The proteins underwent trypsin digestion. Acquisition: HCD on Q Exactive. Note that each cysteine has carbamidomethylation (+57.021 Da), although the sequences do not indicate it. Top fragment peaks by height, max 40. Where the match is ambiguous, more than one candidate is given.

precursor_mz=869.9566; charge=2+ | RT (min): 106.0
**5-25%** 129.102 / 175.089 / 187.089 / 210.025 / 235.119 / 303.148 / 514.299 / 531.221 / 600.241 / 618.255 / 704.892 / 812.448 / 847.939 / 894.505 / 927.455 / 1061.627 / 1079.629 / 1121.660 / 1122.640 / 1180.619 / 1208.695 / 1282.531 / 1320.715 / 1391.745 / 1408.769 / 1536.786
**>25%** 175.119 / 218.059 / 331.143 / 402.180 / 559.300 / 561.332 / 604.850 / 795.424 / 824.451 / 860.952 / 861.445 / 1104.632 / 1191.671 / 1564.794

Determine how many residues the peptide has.
15 amino acid residues.

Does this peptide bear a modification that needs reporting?
No reportable modification.

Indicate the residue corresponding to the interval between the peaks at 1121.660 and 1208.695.
The gap is 87.035, which matches serine (S), residue mass 87.032.

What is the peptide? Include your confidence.
1) CGLAESPLVPRPWTR 99%

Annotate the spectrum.
175.119 [y1] | 218.059 [b2] | 303.148 [a3] | 331.143 [b3] | 402.180 [b4] | 531.221 [b5] | 559.300 [y4] | 561.332 [y9++] | 600.241 [b6-H2O] | 604.850 [y10++] | 618.255 [b6] | 704.892 [y12++] | 795.424 [y6-NH3] | 812.448 [y6] | 860.952 [precursor-H2O++] | 861.445 [precursor-NH3++] | 894.505 [y7-NH3] | 927.455 [b9] | 1104.632 [y9-NH3] | 1121.660 [y9] | 1180.619 [b11] | 1191.671 [y10-NH3] | 1208.695 [y10] | 1320.715 [y11-NH3] | 1391.745 [y12-NH3] | 1408.769 [y12] | 1564.794 [b14]

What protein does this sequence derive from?
Uncharacterized protein (LtaPh_3522600, A0A640KTP1, Leishmania tarentolae), residues 197 to 211 (shared; other genes: 3).

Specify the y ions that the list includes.
y1, y4, y6, y9, y10 and y12.